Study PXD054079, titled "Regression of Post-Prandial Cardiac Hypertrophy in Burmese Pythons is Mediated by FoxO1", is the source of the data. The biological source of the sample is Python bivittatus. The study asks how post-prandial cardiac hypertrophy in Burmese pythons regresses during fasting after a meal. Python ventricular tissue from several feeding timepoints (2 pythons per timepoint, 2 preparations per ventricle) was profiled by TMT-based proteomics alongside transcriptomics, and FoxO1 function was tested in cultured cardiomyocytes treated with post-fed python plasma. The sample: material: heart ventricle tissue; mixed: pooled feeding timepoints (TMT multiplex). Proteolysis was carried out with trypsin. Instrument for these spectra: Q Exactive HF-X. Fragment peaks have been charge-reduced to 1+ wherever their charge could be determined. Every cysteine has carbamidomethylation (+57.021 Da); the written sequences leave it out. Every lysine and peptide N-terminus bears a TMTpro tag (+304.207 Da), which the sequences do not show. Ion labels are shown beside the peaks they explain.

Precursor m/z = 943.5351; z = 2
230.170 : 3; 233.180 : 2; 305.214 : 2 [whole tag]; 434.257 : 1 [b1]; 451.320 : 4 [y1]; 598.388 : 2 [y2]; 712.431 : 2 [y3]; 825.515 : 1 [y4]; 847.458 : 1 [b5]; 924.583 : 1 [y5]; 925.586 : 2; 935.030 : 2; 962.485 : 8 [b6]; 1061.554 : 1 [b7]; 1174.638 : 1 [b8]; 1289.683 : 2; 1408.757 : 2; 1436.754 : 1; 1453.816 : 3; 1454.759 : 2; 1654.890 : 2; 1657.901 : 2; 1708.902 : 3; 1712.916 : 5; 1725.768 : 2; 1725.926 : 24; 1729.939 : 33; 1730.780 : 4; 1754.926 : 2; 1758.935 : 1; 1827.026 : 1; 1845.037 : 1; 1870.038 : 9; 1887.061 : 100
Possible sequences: {"EAGREDVLNFK": "90%"}
Mods: only the fixed ones; Calculated mass: 1885.0555 Da; Precursor error: +0.1 ppm; Bond coverage: 7 of 10; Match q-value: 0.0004; Source protein: Transcription factor A, mitochondrial (TFAM, A0A9F2NVR7); Location: 253-263; Species: Python bivittatus; Neutral mass: 1885.056 Da; Residues whose order the peaks leave open: A2-E5